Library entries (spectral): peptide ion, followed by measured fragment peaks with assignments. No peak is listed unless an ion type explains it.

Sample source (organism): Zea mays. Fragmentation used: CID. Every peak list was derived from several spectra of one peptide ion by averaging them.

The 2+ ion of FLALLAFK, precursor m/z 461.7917
233.160 159 a2
261.158 65 b2
294.175 129 y2
332.190 66 b3
365.213 213 y3
369.241 130 ALLA internal
411.289 46 LALL internal
478.295 251 y4
591.377 276 y5
662.414 999 y6
775.496 337 y7
Confidence: confident